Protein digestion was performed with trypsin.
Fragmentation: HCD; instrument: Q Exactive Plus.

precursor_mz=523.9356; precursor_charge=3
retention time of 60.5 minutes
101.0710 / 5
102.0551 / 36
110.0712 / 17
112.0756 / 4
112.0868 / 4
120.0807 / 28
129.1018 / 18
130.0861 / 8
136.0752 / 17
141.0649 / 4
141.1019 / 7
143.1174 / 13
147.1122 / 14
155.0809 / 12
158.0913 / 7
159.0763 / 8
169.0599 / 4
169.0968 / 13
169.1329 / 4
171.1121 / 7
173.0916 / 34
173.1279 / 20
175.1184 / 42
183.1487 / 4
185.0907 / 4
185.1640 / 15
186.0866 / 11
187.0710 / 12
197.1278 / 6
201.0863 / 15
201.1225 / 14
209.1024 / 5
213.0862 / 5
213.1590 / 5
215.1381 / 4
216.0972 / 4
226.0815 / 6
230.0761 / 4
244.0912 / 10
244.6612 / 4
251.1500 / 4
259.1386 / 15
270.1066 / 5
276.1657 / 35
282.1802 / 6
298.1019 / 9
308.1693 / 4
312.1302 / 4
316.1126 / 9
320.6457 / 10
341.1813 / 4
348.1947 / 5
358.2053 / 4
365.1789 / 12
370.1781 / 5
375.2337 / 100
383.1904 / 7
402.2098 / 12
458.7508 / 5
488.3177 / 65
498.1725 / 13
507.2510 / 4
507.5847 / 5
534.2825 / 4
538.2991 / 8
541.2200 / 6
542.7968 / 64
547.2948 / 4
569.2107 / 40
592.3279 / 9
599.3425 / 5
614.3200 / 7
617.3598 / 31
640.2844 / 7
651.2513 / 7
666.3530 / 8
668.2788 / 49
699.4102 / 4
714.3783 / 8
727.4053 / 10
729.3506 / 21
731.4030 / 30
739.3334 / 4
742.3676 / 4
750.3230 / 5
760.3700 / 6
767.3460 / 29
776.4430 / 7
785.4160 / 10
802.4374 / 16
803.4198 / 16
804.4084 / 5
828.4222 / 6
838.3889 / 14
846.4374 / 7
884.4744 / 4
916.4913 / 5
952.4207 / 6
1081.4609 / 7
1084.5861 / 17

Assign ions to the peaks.
y9^2 542.7968, y1 175.1184, immonium E 102.0551, a2 173.0916, y9 1084.5861, immonium H 110.0712, immonium Y 136.0752, y6 803.4198, b2 201.0863, y6^2 402.2098, b3 316.1126, b3-H2O 298.1019, y10^2 592.3279, y4 538.2991, y5 666.3530, y1-NH3 158.0913, int(DAVP) 383.1904, int(PAL) 282.1802, immonium Q 101.0710, y7 916.4913, y7^2 458.7508, y9-NH3^2 534.2825, int(PALHQ) 547.2948, immonium R-NH3 112.0868

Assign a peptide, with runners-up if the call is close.
AEDAVPALHQSYLR
Confidence in the match: strong, 85%
Next best: AEDAVPALHQYSLR, very weak, 5%
Another precursor seems to contribute: NDMHAVVANELVTR, charge 3, m/z 523.60; its peaks: b2 230.0761, y2 276.1657, y3 375.2337, y4 488.3177, b4 498.1725, b5 569.2107, y5 617.3598, b6 668.2788, y6 731.4030, b7 767.3460, y7 802.4374, b8 838.3889, b9 952.4207